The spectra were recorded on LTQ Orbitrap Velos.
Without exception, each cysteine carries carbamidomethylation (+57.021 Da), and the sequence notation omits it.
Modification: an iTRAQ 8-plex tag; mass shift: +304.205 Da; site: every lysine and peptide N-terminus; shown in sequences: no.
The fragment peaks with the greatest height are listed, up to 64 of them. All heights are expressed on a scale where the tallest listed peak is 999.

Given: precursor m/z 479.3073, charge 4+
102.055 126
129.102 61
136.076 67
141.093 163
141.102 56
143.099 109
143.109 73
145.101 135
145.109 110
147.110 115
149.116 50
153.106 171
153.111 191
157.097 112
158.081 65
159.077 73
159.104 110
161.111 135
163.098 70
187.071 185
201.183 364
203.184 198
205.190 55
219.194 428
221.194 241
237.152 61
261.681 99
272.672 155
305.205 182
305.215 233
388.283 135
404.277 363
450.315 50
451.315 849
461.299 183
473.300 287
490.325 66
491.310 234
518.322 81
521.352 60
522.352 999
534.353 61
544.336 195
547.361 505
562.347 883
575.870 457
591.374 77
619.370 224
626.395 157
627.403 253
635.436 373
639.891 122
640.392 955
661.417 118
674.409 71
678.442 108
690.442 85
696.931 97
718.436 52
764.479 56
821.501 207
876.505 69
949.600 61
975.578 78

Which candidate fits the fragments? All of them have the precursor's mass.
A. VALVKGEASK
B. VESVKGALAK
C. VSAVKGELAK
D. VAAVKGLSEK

Final answer: C, VSAVKGELAK. Matched b and y fragment ions: 3 for A, 8 for B, 15 for C and 2 for D.

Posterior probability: 0.99
Ion assignments: 102.055 is imm. E; 159.077 is int. SA; 187.071 is int. GE; 261.681 is y2 2+; 305.215 is tag ion; 404.277 is b1; 451.315 is y1; 473.300 is b2-H2O; 490.325 is int. KG; 491.310 is b2; 522.352 is y2; 534.353 is a3; 544.336 is b3-H2O; 547.361 is b5 2+; 562.347 is b3; 575.870 is b6 2+; 619.370 is int. KGE; 627.403 is y6 2+; 635.436 is y3; 640.392 is b7 2+; 661.417 is b4; 690.442 is int. SAVK; 696.931 is b8 2+; 718.436 is int. VKGE; 764.479 is y4; 821.501 is y5